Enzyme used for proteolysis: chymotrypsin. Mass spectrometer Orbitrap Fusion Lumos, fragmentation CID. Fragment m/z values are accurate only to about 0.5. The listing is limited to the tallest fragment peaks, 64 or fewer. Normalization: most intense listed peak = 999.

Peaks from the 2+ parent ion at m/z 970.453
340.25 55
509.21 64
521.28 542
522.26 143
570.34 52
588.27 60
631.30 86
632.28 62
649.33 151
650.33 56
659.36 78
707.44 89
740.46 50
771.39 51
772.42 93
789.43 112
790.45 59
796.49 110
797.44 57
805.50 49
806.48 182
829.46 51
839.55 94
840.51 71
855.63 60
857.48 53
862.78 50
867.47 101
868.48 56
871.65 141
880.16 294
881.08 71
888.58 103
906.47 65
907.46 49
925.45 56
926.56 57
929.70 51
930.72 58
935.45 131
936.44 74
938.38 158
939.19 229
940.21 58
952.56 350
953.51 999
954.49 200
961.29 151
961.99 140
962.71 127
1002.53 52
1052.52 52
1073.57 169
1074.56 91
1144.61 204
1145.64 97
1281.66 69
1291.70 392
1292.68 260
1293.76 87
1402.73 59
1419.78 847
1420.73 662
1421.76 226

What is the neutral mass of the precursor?
Result 1938.891 Da; calc: (m/z − 1.00728) × 2.

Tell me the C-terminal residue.
Tyrosine, symbol Y.

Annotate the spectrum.
1419.78: b12
1420.73: b12 iso1
521.28: y4
1291.70: b11
880.16: b15(2+)
1292.68: b11 iso1
1144.61: b10
1073.57: b9
938.38: y8
649.33: y5
522.26: y4 iso1
796.49: y6
888.58: b7
867.47: y7
1145.64: b10 iso1
1074.56: b9 iso1
631.30: y5-18 or a5
659.36: b5
1281.66: y11
1402.73: b12-17
797.44: y6 iso1
650.33: y5 iso1
868.48: y7 iso1
1052.52: y9
1002.53: b8

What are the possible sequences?
  NRM(+15.99)LQTQNAAFQPNQY (high, 99%)